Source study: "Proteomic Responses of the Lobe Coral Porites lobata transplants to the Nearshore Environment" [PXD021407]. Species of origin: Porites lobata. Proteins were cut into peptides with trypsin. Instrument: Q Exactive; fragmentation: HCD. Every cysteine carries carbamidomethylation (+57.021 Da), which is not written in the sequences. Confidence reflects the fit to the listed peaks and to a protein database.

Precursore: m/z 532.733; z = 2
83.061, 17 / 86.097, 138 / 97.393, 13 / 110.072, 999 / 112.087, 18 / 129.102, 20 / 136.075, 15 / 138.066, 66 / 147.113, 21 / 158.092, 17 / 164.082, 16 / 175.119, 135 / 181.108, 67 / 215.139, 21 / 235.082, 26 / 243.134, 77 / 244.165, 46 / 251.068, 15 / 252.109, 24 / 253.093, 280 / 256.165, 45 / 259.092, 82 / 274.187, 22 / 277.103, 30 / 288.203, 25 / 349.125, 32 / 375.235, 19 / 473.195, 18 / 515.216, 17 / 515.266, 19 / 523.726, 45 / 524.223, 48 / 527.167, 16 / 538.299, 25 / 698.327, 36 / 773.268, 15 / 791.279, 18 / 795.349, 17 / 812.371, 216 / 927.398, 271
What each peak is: 175.119 is y1 | 274.187 is y2 | 375.235 is y3 | 538.299 is y4 | 698.327 is y5 | 812.371 is y6 | 927.398 is y7 | 253.093 is b2 | 527.167 is b4 | 791.279 is b6 | 158.092 is y1-NH3 | 795.349 is y6-NH3 | 235.082 is b2-H2O | 349.125 is b3-H2O | 773.268 is b6-H2O | 523.726 is precursor-H2O²⁺ | 524.223 is precursor-NH3²⁺ | 110.072 is H immonium | 112.087 is R-NH3 immonium | 136.075 is Y immonium
Top hit: HDNCYTVR, probability 0.99
Formula: C43H65N15O15S
Theoretical neutral mass: 1063.4505 Da
Intensity explained: 74%
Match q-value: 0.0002
Taxon: Porites lobata
Precursor neutral mass: 1063.451 Da